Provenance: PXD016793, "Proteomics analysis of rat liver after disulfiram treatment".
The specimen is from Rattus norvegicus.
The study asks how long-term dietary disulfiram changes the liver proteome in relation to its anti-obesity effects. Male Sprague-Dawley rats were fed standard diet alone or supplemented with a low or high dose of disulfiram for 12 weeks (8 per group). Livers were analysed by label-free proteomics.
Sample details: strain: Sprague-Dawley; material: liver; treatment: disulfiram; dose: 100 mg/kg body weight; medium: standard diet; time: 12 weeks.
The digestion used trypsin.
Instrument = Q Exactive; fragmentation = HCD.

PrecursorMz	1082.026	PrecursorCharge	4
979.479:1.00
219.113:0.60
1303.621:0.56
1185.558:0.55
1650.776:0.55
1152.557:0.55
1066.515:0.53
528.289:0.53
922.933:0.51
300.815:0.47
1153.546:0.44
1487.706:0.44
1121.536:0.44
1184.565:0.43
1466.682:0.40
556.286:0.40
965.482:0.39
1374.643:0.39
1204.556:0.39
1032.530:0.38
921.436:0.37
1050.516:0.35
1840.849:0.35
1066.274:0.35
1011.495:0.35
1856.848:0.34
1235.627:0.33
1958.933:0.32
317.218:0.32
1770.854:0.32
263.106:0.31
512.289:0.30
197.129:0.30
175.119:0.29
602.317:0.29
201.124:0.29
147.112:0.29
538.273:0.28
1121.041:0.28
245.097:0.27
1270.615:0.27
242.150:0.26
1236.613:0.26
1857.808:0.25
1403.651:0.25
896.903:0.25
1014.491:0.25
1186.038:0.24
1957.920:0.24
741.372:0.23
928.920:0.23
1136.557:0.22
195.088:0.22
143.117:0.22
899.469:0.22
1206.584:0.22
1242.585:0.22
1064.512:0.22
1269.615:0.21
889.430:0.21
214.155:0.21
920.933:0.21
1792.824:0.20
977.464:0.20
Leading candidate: AFVTHGGANGVYEAIYHGIPM(ox)IGIPMFGEQHDNIAHM(ox)VAK
Probability: 75%
Alternatives: AFVTHGGANGVYEAIYHGIPMIGIPM(ox)FGEQHDNIAHM(ox)VAK (10%)
Positional isomers that this scan does not fully resolve.
Precursor neutral mass: 4324.075 Da
Peak identities (top candidate):
| m/z | ion |
|---|---|
| 147.112 | y1 |
| 195.088 | internal-HG |
| 201.124 | y2-NH3 |
| 219.113 | b2 |
| 245.097 | internal-PM(ox) |
| 317.218 | y3 |
| 528.289 | a5 |
| 538.273 | b5-H2O |
| 556.286 | b5 |
| 741.372 | b8 |
| 899.469 | y8 |
| 920.933 | y16++ |
| 921.436 | y16++ 13C |
| 922.933 | b18++ |
| 977.464 | y17++ |
| 979.479 | b19++ |
| 1011.495 | b11 |
| 1014.491 | y9 |
| 1152.557 | y21-CH4SO++ |
| 1184.565 | y21++ |
| 1269.615 | y23++ |
| 1303.621 | b13 |
| 1374.643 | b14 |
| 1487.706 | b15 |
| 1650.776 | b16 |
| 1770.854 | b33++ |
| 1792.824 | y32++ |
| 1840.849 | y16 |
| 1957.920 | b19 |
| 1958.933 | b19 13C |